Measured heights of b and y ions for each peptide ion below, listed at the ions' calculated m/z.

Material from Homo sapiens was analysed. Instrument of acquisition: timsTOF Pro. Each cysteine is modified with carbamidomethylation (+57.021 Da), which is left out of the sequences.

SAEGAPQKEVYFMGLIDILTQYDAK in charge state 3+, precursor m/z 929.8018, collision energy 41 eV
333.177	468	y3
416.178	545	b5
476.261	636	y8++
496.240	489	y4
499.251	810	b10++
580.783	622	b11++
624.299	405	y5
641.289	335	b7
654.317	629	b12++
719.837	664	b13++
725.346	475	y6
748.348	705	b14++
804.890	601	b15++
838.430	719	y7
898.427	230	b9
918.945	999	b17++
951.515	154	y8
997.495	761	b10
1066.542	740	y9
1160.558	203	b11
1307.627	77	b12
1349.731	321	y12

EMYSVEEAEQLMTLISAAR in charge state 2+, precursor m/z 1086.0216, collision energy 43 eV
261.090	999	b2
404.225	973	y4
511.186	254	b4
610.254	500	b5
630.393	780	y6
731.441	657	y7
739.297	631	b6
862.482	491	y8
868.339	430	b7
939.376	683	b8
975.566	473	y9
1068.419	552	b9
1103.624	639	y10
1232.667	105	y11
1303.704	579	y12
1309.562	570	b11
1440.602	438	b12

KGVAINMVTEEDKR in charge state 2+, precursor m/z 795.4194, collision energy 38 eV
285.192	657	b3
303.214	999	y2
356.229	438	b4
418.241	855	y3
469.313	493	b5
583.356	431	b6
714.397	637	b7
813.465	144	b8
876.442	137	y7
1007.483	349	y8
1121.526	547	y9
1234.610	746	y10
1287.625	363	b12
1404.715	280	y12
1461.737	164	y13

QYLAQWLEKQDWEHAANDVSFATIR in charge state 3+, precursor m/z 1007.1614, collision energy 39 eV
460.288	525	y4
476.250	416	b4
604.309	423	b5
651.333	204	y12++
694.388	591	y6
808.894	554	y14++
866.408	999	y15++
928.442	438	b14++
1032.515	605	b8
1056.500	744	b17++
1059.006	642	y18++

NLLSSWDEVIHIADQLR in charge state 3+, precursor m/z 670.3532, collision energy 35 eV
228.134	820	b2
288.203	375	y2
341.218	285	b3
416.262	553	y3
426.738	755	y7++
483.280	428	y8++
531.289	428	y4
602.326	999	y5
654.849	529	y11++
715.410	363	y6
747.889	458	y12++
791.405	392	y13++
834.921	452	y14++
852.469	589	y7
891.463	583	y15++
965.553	600	y8
1064.621	274	y9
1308.691	256	y11

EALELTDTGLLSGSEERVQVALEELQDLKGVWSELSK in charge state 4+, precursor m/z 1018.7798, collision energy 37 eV
314.171	999	b3
443.214	826	b4
556.298	685	b5
657.345	413	b6
772.372	396	b7
873.420	347	b8
937.499	619	y16++
1015.008	850	b19++
1022.552	719	y18++
1043.526	74	b10

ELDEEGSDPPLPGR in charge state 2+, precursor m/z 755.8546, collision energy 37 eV
329.193	599	y3
358.161	730	b3
539.330	699	y5
636.383	999	y6
760.300	561	b7
838.442	446	y8
875.326	323	b8
895.463	315	y9
1024.506	238	y10

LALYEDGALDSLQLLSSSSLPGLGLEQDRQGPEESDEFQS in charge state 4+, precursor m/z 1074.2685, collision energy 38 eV
510.219	999	y4
833.404	815	b8
946.488	630	b9
1109.498	771	y20++
1148.547	217	b11
1166.040	543	y21++
1261.631	543	b12
1396.646	119	y26++

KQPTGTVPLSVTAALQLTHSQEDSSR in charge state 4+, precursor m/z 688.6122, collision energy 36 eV
405.229	753	b8++
512.283	468	b5
580.271	698	y10++
700.842	753	y12++
712.399	491	b7
736.360	626	y13++
771.879	999	y14++
808.343	650	y7
822.403	817	y15++
871.937	714	y16++
915.453	357	y17++
922.536	507	b9
945.402	507	y8
1009.568	507	b10
1471.714	547	y13

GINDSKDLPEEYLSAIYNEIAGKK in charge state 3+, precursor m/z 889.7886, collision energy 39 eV
332.229	704	y3
403.266	764	y4
470.740	674	b9++
535.262	999	b10++
597.330	870	y11++
599.783	674	b11++
681.315	76	b12++
737.857	242	b13++
759.436	500	y7
816.891	605	b15++
843.421	538	b8
864.446	545	y15++
912.973	295	y16++
922.499	416	y8
940.473	666	b9
969.515	825	y17++
1035.583	939	y9
1069.516	454	b10
1106.620	310	y10
1193.652	76	y11
1198.559	605	b11
1306.737	68	y12
1561.738	492	b14

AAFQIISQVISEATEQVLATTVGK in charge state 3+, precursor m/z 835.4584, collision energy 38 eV
290.150	228	b3
303.203	117	y3
404.250	278	y4
418.208	208	b4
505.298	641	y5
523.298	311	y10++
531.293	639	b5
573.822	223	y11++
576.335	999	y6
609.340	241	y12++
644.377	296	b6
689.419	747	y7
717.378	26	y14++
731.409	397	b7
788.488	423	y8
859.467	99	b8
887.483	150	y17++
916.546	161	y9
930.999	184	y18++
958.536	812	b9
1044.083	60	y20++
1045.589	86	y10
1071.620	132	b10
1146.636	244	y11
1217.674	187	y12
1346.716	65	y13
1433.748	208	y14